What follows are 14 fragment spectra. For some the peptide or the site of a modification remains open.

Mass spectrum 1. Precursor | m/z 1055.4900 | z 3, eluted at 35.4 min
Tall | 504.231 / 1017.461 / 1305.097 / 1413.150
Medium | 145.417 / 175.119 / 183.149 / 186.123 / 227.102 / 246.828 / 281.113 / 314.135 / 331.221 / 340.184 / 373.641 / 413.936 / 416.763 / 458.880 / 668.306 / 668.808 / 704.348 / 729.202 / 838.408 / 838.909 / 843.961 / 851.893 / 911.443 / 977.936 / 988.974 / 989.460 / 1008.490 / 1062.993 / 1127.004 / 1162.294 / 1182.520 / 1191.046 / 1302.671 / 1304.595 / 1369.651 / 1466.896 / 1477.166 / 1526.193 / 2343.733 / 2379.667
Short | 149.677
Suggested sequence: LPESEN[Deamidated]LQEFWDNLIGGVDMVTDDDRR - 70% / LPESENLQEFWDNLIGGVDMVTDDDRR via the M+1 peak - 10% / LPESENLQEFWDN[Deamidated]LIGGVDMVTDDDRR - 10%
Fragment annotation (best match):
y1: 175.12
y2: 331.22
y8²⁺: 504.23
y12²⁺: 668.31
y15²⁺: 838.41
y17²⁺: 988.97
y19²⁺: 1127.00
y20²⁺: 1191.05
y22²⁺: 1305.10
y24²⁺: 1413.15
y26²⁺: 1526.19
b3: 340.18
y8-H2O: 989.46
y20-NH3²⁺: 1182.52
a2: 183.15
int(PE): 227.10
int(PES): 314.14
y12²⁺+i: 668.81
y15²⁺+i: 838.91

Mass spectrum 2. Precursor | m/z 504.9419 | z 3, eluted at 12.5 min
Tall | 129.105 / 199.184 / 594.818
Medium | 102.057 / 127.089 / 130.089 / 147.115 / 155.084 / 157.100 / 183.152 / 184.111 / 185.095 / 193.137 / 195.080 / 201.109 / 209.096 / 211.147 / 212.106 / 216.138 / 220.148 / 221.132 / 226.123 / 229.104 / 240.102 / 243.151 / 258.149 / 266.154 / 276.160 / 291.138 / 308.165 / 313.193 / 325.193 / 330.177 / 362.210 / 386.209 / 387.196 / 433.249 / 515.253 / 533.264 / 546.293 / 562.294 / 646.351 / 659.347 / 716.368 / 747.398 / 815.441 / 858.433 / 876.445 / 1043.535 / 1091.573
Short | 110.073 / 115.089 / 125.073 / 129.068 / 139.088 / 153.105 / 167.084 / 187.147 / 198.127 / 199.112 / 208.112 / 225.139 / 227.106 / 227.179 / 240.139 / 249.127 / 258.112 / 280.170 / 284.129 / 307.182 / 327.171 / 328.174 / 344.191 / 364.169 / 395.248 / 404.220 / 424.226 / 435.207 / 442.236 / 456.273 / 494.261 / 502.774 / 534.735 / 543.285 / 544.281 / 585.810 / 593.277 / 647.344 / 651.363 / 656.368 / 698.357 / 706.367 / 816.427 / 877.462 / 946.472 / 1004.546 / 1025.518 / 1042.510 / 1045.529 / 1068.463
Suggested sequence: LIN[Deamidated]KPMVGPEAGGTK - 70% / LINKPMVGPEAGGTK via the M+1 peak - 30%
Deamidation and a 13C precursor both add about 1 Da.
Fragment annotation (best match):
y1: 147.12
y4: 362.21
y5: 433.25
y6: 562.29
y7: 659.35
y7²⁺: 330.18
y8: 716.37
y9: 815.44
y11: 1043.54
b2: 227.18
y1-H2O: 129.11
y1-NH3: 130.09
y6-H2O: 544.28
y8-H2O: 698.36
y11-H2O: 1025.52
a2: 199.18
int(EAG-H2O): 240.10
int(EAG): 258.11
int(GPE): 284.13
int(PMV): 328.17
int(KPMV): 456.27
E immonium: 102.06

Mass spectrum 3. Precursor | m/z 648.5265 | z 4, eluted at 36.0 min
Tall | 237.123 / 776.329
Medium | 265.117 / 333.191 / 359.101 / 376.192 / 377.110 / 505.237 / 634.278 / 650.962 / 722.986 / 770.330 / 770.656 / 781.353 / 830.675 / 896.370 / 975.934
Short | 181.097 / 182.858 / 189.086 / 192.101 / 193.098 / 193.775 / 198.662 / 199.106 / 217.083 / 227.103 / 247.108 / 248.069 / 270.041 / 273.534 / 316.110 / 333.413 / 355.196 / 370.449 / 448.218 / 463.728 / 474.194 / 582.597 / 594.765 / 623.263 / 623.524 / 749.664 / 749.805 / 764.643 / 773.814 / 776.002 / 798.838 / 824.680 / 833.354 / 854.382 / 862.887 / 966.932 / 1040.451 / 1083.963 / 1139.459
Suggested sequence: TYC[Carbamidomethyl]SEPEKVDKDNEDFQ[Deamidated]ESNR - 99%
Error: +0.1 ppm
Fragment annotation:
y3: 376.19
y4: 505.24
y5: 634.28
y6: 781.35
y7: 896.37
y9: 1139.46
y13²⁺: 798.84
y14²⁺: 862.89
y16²⁺: 975.93
y16³⁺: 650.96
y17²⁺: 1040.45
y18²⁺: 1083.96
y18³⁺: 722.99
y19³⁺: 776.33
y20³⁺: 830.68
y20⁴⁺: 623.26
b2: 265.12
y14-NH3²⁺: 854.38
y16-H2O²⁺: 966.93
b2-H2O: 247.11
a2: 237.12
int(SE-CO): 189.09
int(EP-CO): 199.11
int(SE): 217.08
int(EP): 227.10
int(C[Carbamidomethyl]S): 248.07
int(PEK): 355.20
int(C[Carbamidomethyl]SE-H2O): 359.10
int(C[Carbamidomethyl]SE): 377.11

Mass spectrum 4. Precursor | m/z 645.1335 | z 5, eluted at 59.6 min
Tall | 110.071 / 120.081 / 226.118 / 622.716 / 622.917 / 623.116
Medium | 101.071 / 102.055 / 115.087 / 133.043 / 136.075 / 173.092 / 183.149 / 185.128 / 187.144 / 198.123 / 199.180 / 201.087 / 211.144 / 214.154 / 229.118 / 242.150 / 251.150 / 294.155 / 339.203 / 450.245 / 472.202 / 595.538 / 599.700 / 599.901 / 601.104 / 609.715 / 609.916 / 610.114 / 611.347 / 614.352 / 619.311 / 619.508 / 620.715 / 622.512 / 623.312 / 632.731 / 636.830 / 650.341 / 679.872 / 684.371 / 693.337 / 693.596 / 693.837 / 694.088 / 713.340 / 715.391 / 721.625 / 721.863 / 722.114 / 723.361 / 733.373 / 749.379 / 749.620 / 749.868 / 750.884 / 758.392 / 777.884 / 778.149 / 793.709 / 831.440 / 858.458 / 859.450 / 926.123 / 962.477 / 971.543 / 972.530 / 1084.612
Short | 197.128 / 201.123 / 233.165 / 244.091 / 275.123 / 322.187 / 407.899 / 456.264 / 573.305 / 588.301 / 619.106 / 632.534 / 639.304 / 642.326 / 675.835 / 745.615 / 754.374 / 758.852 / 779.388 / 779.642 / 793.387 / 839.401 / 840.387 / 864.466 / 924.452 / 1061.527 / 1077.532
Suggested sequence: LPQLAAIHHNNC[Carbamidomethyl]M[Oxidation]YIAHHLLTLGHQFR - 99%
Error: +0.7 ppm
Fragment annotation:
y2: 322.19
y3: 450.25
y4²⁺: 294.16
y7: 858.46
y8: 971.54
y9: 1084.61
y10²⁺: 611.35
y10³⁺: 407.90
y11²⁺: 679.87
y12²⁺: 715.39
y19³⁺: 793.39
y26⁵⁺: 622.51
b2: 211.14
b3: 339.20
b13²⁺: 758.85
b14²⁺: 840.39
b18³⁺: 713.34
a2: 183.15
Q immonium: 101.07
H immonium: 110.07
F immonium: 120.08
C(cam) immonium: 133.04
Y immonium: 136.08
y26⁵⁺+i: 622.72
y26⁵⁺+2i: 622.92
y26⁵⁺+3i: 623.12

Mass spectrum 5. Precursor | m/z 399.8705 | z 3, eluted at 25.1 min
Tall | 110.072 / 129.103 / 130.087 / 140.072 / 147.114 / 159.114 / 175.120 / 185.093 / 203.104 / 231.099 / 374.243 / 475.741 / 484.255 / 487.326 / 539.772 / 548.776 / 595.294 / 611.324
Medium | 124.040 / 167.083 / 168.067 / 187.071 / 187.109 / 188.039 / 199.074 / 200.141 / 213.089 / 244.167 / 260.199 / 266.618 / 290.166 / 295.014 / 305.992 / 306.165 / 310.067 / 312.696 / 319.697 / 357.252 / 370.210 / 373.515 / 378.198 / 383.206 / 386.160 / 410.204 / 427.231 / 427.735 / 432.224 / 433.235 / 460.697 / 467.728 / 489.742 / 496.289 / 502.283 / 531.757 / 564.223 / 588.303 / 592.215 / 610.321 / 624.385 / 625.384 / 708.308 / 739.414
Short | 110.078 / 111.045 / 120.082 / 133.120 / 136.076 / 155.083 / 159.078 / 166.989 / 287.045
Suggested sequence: TENNDHINLK - 80% / TENNN[Deamidated]HINLK - 10%
Fragment annotation (best match):
y1: 147.11
y2: 260.20
y3: 374.24
y4: 487.33
y4²⁺: 244.17
y5: 624.39
y5²⁺: 312.70
y6: 739.41
y6²⁺: 370.21
y7²⁺: 427.23
y8²⁺: 484.26
y9²⁺: 548.78
b2: 231.10
y1-H2O: 129.10
y1-NH3: 130.09
y8-NH3²⁺: 475.74
y9-H2O²⁺: 539.77
b2-H2O: 213.09
b8-H2O²⁺: 460.70
a2: 203.10
H immonium: 110.07

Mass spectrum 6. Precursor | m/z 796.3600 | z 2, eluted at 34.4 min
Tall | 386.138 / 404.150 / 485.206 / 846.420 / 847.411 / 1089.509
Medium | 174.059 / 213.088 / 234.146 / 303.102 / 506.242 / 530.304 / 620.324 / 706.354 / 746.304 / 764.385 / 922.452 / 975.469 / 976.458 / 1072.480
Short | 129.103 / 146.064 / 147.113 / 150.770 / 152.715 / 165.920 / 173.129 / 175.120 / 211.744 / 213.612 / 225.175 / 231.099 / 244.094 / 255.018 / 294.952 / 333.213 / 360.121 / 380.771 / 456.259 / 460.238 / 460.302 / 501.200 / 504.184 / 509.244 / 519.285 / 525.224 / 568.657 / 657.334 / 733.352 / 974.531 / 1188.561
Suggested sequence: [Acetyl]-METVNEPETGEVSK - 99%
Error: -1.8 ppm
Fragment annotation:
y1: 147.11
y2: 234.15
y3: 333.21
y5: 519.29
y6: 620.32
y8: 846.42
y9: 975.47
y10: 1089.51
y11: 1188.56
b1: 174.06
b2: 303.10
b3: 404.15
b6: 746.30
y1-H2O: 129.10
y10-NH3: 1072.48
b3-H2O: 386.14
b4-H2O: 485.21
a1: 146.06
int(ET-H2O): 213.09
int(ET): 231.10
int(NE): 244.09

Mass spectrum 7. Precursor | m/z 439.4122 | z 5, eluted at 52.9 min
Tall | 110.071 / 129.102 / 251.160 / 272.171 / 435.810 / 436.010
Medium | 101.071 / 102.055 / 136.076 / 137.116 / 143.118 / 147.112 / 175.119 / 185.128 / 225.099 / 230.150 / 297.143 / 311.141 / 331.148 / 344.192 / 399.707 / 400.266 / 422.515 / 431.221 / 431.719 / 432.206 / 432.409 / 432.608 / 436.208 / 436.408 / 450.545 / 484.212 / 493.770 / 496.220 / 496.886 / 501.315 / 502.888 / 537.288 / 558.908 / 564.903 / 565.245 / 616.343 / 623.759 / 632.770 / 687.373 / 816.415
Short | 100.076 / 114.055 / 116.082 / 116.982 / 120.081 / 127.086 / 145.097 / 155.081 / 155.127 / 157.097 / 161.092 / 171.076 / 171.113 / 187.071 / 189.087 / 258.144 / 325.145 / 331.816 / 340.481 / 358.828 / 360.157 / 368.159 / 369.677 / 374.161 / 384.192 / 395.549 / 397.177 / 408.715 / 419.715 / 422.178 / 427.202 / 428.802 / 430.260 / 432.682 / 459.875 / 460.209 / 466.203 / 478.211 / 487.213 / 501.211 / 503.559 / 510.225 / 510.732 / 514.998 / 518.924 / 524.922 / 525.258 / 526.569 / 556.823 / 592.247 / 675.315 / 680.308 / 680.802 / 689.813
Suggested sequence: HSTASHSSSHTSGIEADTKPR - 99%
Error: +1.8 ppm
Fragment annotation:
y1: 175.12
y2: 272.17
y3: 400.27
y4: 501.32
y4²⁺: 251.16
y5: 616.34
y6: 687.37
y6²⁺: 344.19
y7: 816.42
y7²⁺: 408.72
y9²⁺: 493.77
y10²⁺: 537.29
y15³⁺: 524.92
b2: 225.10
b4: 397.18
b5: 484.21
b6²⁺: 311.14
b10²⁺: 510.23
b10³⁺: 340.48
b11³⁺: 374.16
b13²⁺: 632.77
b13³⁺: 422.18
b14³⁺: 459.88
b15³⁺: 502.89
b16³⁺: 526.57
b17³⁺: 564.90
y7-H2O²⁺: 399.71
b5-H2O: 466.20
b9-H2O²⁺: 432.68
b10-H2O²⁺: 501.21
b13-H2O²⁺: 623.76
b14-H2O²⁺: 680.31
prec-H2O⁵⁺: 435.81
prec-NH3⁵⁺: 436.01
int(GI-CO): 143.12
int(ST-CO): 161.09
int(ST-H2O): 171.08
int(GI): 171.11
int(AD): 187.07
int(ST): 189.09
int(TK): 230.15
int(SGI): 258.14
E immonium: 102.06
H immonium: 110.07
prec-NH3⁵⁺+i: 436.21
prec-NH3⁵⁺+2i: 436.41
y15³⁺+i: 525.26

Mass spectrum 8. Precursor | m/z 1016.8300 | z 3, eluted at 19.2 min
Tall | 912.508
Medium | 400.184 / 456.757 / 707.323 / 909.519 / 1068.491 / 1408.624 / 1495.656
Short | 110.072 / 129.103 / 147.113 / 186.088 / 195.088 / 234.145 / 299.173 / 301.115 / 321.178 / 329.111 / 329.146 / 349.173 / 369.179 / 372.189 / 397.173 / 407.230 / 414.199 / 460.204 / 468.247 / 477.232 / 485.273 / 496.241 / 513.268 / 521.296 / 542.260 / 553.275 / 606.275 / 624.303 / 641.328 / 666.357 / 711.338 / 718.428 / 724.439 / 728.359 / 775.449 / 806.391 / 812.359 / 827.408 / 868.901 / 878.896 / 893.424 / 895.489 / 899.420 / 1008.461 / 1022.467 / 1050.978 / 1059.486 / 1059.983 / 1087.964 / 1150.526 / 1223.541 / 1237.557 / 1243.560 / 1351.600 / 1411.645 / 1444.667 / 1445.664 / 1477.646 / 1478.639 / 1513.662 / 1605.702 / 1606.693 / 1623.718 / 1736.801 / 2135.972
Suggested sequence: [Carbamyl]-EAKVQWKVDNALQSGNSQESVTEQDSK - 98%
Error: +8.2 ppm
Fragment annotation:
y1: 147.11
y2: 234.15
y3: 349.17
y4: 477.23
y5: 606.28
y6: 707.32
y7: 806.39
y8: 893.42
y9: 1022.47
y10: 1150.53
y11: 1237.56
y12: 1351.60
y13: 1408.62
y14: 1495.66
y15: 1623.72
y15²⁺: 812.36
y16: 1736.80
y16²⁺: 868.90
y20: 2135.97
y20²⁺: 1068.49
b3: 372.19
y1-H2O: 129.10
y4-NH3: 460.20
y14-H2O: 1477.65
y14-NH3: 1478.64
y15-H2O: 1605.70
y15-NH3: 1606.69
y20-H2O²⁺: 1059.49
y20-NH3²⁺: 1059.98
b7-H2O: 895.49
int(NAL): 299.17
int(DNA): 301.12
int(VDN): 329.15
int(VDNA): 400.18
int(DNAL): 414.20

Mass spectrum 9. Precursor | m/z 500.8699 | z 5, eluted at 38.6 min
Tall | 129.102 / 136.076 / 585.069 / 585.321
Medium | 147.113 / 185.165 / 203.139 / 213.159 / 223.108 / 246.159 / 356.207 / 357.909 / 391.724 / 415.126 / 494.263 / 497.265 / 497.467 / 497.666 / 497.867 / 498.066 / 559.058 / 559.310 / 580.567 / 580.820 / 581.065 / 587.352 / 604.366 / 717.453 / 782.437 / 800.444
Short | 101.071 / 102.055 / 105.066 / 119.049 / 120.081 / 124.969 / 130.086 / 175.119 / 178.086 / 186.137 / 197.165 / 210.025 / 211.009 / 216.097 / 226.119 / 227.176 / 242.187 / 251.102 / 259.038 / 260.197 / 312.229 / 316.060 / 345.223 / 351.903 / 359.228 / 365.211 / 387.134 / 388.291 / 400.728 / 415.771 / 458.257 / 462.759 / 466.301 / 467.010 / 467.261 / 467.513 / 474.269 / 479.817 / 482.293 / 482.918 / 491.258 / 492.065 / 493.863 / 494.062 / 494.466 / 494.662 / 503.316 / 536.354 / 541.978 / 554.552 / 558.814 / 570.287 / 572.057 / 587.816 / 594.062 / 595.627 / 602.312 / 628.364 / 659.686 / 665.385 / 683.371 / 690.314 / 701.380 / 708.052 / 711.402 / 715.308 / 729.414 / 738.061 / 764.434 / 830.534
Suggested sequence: YSQKEDKYEEEIKILTDKLK - 99%
Error: +0.9 ppm
Fragment annotation:
y1: 147.11
y2: 260.20
y3: 388.29
y4: 503.32
y5: 604.37
y6: 717.45
y6²⁺: 359.23
y7: 830.53
y7²⁺: 415.77
y8²⁺: 479.82
y9³⁺: 357.91
y17³⁺: 708.05
b2: 251.10
b11²⁺: 715.31
y1-H2O: 129.10
y1-NH3: 130.09
y2-H2O: 242.19
y3-NH3²⁺: 186.14
a2: 223.11
prec-H2O⁵⁺: 497.27
prec-NH3⁵⁺: 497.47
int(LTDK): 458.26
Q immonium: 101.07
E immonium: 102.06
Y immonium: 136.08
prec-NH3⁵⁺+i: 497.67
prec-NH3⁵⁺+2i: 497.87
prec-NH3⁵⁺+3i: 498.07

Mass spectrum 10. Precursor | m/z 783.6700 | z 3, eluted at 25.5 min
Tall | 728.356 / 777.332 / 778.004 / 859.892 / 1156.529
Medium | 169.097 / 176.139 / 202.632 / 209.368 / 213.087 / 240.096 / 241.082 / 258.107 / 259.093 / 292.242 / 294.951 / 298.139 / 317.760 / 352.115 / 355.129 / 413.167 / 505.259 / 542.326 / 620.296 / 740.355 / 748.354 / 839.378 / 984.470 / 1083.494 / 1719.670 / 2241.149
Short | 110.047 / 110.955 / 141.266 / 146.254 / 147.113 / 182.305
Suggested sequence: QEEEN[Deamidated]PAEETGEEKQDTQEK - 45% / Q[Deamidated]EEENPAEETGEEKQDTQEK - 30% / QEEENPAEETGEEKQDTQEK via the M+1 peak - 15%
Fragment annotation (best match):
y1: 147.11
y4: 505.26
y5: 620.30
y6: 748.35
y15²⁺: 859.89
b2: 258.11
b2-H2O: 240.10
b2-NH3: 241.08
prec-NH3³⁺: 778.00
int(PAE): 298.14
int(EN[Deamidated]PA): 413.17

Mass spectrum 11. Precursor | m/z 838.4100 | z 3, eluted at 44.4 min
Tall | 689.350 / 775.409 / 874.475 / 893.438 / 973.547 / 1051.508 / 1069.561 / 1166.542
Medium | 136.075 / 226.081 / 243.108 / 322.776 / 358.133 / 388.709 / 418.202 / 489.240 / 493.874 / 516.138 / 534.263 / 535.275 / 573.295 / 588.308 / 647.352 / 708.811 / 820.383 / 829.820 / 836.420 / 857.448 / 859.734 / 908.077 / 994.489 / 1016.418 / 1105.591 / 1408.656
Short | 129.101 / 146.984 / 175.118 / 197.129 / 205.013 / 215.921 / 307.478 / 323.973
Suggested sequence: KYNGAIQVVMNQDGTGFTVANER via the M+1 peak - 90%
Fragment annotation:
y1: 175.12
y3: 418.20
y4: 489.24
y5: 588.31
y6: 689.35
y7: 836.42
y8: 893.44
y9: 994.49
y10: 1051.51
y11: 1166.54
y13: 1408.66
b5: 534.26
b6: 647.35
b7: 775.41
b8: 874.48
b9: 973.55
b8-NH3: 857.45
int(NQ): 243.11
int(NQD): 358.13
Y immonium: 136.08

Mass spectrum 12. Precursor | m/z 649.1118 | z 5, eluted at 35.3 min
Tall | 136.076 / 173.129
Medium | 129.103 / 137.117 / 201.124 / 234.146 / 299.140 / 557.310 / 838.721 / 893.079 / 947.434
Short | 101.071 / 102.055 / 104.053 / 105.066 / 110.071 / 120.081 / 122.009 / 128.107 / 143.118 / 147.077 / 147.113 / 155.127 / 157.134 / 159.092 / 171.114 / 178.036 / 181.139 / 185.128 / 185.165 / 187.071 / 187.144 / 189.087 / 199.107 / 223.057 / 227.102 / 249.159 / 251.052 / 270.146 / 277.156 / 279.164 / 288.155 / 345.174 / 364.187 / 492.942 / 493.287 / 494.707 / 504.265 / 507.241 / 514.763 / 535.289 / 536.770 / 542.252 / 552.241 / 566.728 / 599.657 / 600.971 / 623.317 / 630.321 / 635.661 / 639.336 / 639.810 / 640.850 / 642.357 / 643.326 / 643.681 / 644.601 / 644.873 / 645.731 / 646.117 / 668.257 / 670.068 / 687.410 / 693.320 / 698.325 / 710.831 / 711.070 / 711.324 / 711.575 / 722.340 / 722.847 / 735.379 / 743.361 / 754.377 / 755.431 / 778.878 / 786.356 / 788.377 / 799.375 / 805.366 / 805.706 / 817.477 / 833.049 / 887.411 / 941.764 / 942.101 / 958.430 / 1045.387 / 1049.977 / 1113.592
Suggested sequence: SISLYYTGEKGQNQDYRGGKNSTWSGESK via the M+1 peak - 90%
Fragment annotation:
y1: 147.11
y2: 234.15
y5: 507.24
y6: 693.32
y14²⁺: 778.88
y19²⁺: 1049.98
y23³⁺: 838.72
y24³⁺: 893.08
y25³⁺: 947.43
b2: 201.12
b3: 288.16
y1-H2O: 129.10
y3-H2O: 345.17
b3-H2O: 270.15
a2: 173.13
int(GE): 187.07
int(ST): 189.09
int(LY-CO): 249.16
int(LY): 277.16
int(SLY): 364.19
Q immonium: 101.07
E immonium: 102.06
Y immonium: 136.08
W immonium: 159.09

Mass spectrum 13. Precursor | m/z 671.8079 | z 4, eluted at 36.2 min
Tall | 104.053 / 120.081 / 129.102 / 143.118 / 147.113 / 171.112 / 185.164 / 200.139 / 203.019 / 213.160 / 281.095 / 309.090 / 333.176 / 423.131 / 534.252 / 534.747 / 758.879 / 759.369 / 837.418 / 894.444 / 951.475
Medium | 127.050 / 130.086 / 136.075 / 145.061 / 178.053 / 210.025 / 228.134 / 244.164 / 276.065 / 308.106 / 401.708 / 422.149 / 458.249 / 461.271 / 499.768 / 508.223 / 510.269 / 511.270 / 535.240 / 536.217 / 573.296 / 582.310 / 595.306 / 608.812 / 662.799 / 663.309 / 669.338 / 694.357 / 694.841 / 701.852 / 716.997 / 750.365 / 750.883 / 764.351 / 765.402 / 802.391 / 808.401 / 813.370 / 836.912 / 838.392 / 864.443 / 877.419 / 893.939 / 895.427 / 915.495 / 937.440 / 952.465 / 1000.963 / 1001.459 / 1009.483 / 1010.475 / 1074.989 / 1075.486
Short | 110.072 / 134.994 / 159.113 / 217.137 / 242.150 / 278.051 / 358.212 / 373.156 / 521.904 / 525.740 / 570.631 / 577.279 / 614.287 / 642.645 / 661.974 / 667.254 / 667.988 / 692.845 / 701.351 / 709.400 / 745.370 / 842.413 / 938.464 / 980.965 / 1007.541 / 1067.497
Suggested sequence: FC[Carbamidomethyl]N[Deamidated]IMGSSNGVDQEHFSNVVKGEK - 99%
Error: +0.7 ppm
Fragment annotation:
y1: 147.11
y3: 333.18
y4: 461.27
y9: 1007.54
y12²⁺: 701.35
y13²⁺: 758.88
y14²⁺: 808.40
y15²⁺: 836.91
y16²⁺: 893.94
y17²⁺: 937.44
y18²⁺: 980.97
y19²⁺: 1009.48
y20²⁺: 1074.99
y20³⁺: 717.00
b2: 308.11
b3: 423.13
b4: 536.22
b5: 667.25
y1-H2O: 129.10
y1-NH3: 130.09
y12-NH3²⁺: 692.85
y13-NH3²⁺: 750.37
y19-NH3²⁺: 1000.96
a4: 508.22
M immonium: 104.05
H immonium: 110.07
F immonium: 120.08
y16²⁺+i: 894.44
y20²⁺+i: 1075.49

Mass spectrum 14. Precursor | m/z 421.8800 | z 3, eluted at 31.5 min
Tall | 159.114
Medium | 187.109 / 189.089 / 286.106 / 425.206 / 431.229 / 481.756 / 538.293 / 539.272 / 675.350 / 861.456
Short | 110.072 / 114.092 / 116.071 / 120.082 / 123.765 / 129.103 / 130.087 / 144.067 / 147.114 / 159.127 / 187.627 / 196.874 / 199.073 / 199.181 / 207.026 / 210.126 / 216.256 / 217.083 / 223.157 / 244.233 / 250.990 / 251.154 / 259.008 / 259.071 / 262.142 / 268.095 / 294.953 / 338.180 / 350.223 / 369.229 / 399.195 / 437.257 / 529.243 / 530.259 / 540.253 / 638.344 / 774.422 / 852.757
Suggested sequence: SVN[Deamidated]TSVHIYDK - 90%
Error: +3.1 ppm
Fragment annotation:
y1: 147.11
y2: 262.14
y3: 425.21
y4: 538.29
y5: 675.35
y5²⁺: 338.18
y6: 774.42
y7: 861.46
y7²⁺: 431.23
y8²⁺: 481.76
y9²⁺: 539.27
b2: 187.11
y1-H2O: 129.10
y1-NH3: 130.09
y9-H2O²⁺: 530.26
a2: 159.11
int(TS): 189.09
int(N[Deamidated]T-H2O): 199.07
int(N[Deamidated]T): 217.08
int(HI-CO): 223.16
int(HI): 251.15
int(VHI): 350.22
int(SVHI): 437.26
int(HIYD): 529.24
H immonium: 110.07

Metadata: This one is from Homo sapiens. The digesting enzyme was trypsin. For these spectra the fragmentation method was HCD.